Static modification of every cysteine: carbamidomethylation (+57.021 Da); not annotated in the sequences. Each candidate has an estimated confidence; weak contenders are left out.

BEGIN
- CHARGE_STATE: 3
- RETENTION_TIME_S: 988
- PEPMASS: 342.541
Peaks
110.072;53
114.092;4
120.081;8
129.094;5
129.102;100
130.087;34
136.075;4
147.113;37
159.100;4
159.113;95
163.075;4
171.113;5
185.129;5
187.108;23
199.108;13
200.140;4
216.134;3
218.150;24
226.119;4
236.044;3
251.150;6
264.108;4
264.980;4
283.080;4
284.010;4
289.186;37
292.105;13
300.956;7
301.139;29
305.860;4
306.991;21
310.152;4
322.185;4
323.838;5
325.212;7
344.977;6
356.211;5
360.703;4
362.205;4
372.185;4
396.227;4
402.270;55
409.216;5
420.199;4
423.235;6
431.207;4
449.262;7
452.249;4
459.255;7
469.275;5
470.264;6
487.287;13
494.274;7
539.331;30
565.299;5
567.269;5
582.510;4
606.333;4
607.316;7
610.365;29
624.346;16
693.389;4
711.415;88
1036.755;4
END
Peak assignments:
ion	m/z
y1-H2O	129.102
int(SV-CO)	159.113
y7	711.415
y4	402.270
imm(H)	110.072
y1	147.113
y3	289.186
y1-NH3	130.087
y5	539.331
y6	610.365
y2	218.150
int(SV)	187.108
b6	624.346
b5	487.287
b2-NH3	199.108
b6-NH3	607.316
y9²⁺	449.262
int(TAHL)	423.235
b5-NH3	470.264
int(HL)	251.150
b5-H2O	469.275
int(LA)	185.129
y7²⁺	356.211
int(VTAH)	409.216
y2-H2O	200.140
b6-H2O	606.333
b7-NH3²⁺	360.703
b8-NH3²⁺	396.227
int(AHL)	322.185
int(TAH)	310.152
b2	216.134
Assignment: KSVTAHLAAK
Conf.: near certain
Alternatives: nothing close
Mods: none
Elemental formula: C45H80N14O13
Theoretical neutral mass: 1024.6029 Da
Cleavages seen: 9 of 9
Neutral mass: 1024.601 Da
Order not shown by the fragments: none

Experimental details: The sample is from Homo sapiens. Fragmentation technique: HCD.